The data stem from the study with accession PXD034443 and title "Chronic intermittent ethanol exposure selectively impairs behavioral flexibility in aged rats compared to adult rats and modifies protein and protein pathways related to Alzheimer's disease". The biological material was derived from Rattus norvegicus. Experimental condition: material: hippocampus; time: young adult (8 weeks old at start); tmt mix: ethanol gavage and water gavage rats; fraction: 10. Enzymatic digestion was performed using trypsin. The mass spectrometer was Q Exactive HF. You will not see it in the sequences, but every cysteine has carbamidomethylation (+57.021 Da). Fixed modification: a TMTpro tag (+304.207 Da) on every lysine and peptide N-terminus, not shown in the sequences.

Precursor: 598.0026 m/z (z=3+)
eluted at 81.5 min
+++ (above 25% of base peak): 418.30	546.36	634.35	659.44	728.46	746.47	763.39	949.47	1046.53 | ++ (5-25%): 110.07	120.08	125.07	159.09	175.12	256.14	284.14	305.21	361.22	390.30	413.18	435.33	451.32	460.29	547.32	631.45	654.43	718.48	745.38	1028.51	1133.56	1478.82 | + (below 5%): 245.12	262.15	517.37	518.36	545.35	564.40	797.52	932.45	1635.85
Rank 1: LQLSPWESSVVSR
Confidence: confident
Modified residues: only the fixed ones | Bonds covered: 12 of 12 | Source protein: Microtubule-associated protein 7 (Map7, A0ABK0L9L9) | Protein's organism: Rattus norvegicus | Neutral mass: 1790.986 Da
Fragment matches:
546.36 b2
1046.53 y9
763.39 y7
949.47 y8
634.35 y6
746.47 b4
418.30 b1
659.44 b3
728.46 b4-H2O
256.14 internal PW-CO
284.14 internal PW
547.32 y5
745.38 y7-H2O
159.09 imm. W
175.12 y1
1028.51 y9-H2O
305.21 cleaved tag
413.18 internal PWE
631.45 a3
718.48 a4
361.22 y3
1133.56 y10
390.30 a1
460.29 y4
518.36 a2
262.15 y2
932.45 y8-NH3
245.12 y2-NH3